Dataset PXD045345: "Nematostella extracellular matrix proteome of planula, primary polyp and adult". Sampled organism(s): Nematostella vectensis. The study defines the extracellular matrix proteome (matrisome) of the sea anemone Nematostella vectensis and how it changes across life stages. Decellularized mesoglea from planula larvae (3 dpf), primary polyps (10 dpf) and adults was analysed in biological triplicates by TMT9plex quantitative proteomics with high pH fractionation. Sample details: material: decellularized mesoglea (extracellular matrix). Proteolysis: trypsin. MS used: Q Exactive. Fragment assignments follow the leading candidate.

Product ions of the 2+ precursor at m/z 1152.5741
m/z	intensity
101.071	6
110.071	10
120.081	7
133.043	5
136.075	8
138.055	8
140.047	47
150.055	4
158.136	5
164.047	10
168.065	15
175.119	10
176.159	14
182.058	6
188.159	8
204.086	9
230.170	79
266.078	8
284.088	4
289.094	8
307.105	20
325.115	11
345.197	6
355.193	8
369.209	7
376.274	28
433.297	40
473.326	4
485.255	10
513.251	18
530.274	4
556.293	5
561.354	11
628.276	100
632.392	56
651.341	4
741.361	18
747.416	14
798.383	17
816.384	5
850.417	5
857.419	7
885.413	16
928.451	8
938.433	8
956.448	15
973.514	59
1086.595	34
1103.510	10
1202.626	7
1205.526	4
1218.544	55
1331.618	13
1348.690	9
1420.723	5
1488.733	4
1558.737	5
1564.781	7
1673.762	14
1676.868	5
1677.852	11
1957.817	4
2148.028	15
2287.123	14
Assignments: y1 +K(tmt) at 376.27, y2 +G at 433.30, y3 +Q at 561.35, y4 +A at 632.39, y5 +D at 747.42, y7 +PE at 973.51, y8 +L at 1086.60, y10 +FD at 1348.69, y14 at 1676.87, b3 +(tmt)-N(-nh3)GE at 513.25, b4 +D at 628.28, b5 +L at 741.36, b6 +G at 798.38, b7 +S at 885.41, b8 +A at 956.45, b9 +F at 1103.51, b10 +D at 1218.54, b11 +L at 1331.62, b8-H2O at 938.43, a3 at 485.26, a7 at 857.42, a8 at 928.45, imm(Q) at 101.07, imm(F) at 120.08, tag ion at 230.17
Candidates, best first:
* (tmt)-N(-nh3)GEDLGSAFDLPEDAQGK(tmt) (70%)
Precursor neutral mass: 2303.134 Da